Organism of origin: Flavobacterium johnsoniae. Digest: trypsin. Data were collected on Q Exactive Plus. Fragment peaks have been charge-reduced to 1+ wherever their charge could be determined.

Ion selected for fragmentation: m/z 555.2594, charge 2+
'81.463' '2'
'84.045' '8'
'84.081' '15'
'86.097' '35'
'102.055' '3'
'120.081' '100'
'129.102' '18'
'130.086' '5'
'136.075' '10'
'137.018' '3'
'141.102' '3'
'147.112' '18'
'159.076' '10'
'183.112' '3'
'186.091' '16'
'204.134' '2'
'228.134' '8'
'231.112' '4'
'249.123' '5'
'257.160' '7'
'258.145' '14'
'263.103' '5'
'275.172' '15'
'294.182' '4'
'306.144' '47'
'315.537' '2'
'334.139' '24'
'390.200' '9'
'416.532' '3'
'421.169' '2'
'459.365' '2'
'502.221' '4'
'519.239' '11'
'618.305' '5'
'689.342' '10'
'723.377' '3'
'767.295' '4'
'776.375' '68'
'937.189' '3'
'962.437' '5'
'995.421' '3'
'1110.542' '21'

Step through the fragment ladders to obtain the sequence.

The precursor m/z of 555.2594 at charge 2+ translates to a neutral mass of 1108.504 Da.

From a start of water plus a proton (19.018), the y ions read from the C-terminal end:
y1 147.112: +128.094 = K
y2 275.172: +128.060 = Q
y3 390.200: +115.028 = D
y4 519.239: +129.039 = E
y5 618.305: +99.066 = V
y6 689.342: +71.037 = A
y7 776.375: +87.033 = S
y? 962.437: +186.062 = a gap that could be W, or A + D, or E + G
MH+ minus the last y ion: 147.07 = F

b series, N-terminal residue first, counted from a proton (1.007):
b2 334.139: +333.132 = a gap that could be F + W, or M(+15.99) + W
b3 421.169: +87.030 = S

Reading, N- to C-terminus: F[186.062 Da]SAVEDQK (unresolved stretches are given as masses).

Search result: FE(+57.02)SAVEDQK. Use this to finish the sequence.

186.062 = E(+57.02) (calculated 186.064)
Peptide mass: 1108.504 Da (calculated).

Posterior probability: 90%
Annotation:
- imm(E-H2O), 84.045
- imm(K-NH3), 84.081
- imm(E), 102.055
- imm(F), 120.081
- y1-H2O, 129.102
- y1-NH3, 130.086
- y1, 147.112
- int SA, 159.076
- y2-H2O, 257.160
- y2-NH3, 258.145
- y2, 275.172
- a2, 306.144
- b2, 334.139
- y3, 390.200
- b3, 421.169
- y4-NH3, 502.221
- y4, 519.239
- y5, 618.305
- y6, 689.342
- y7, 776.375
- y8, 962.437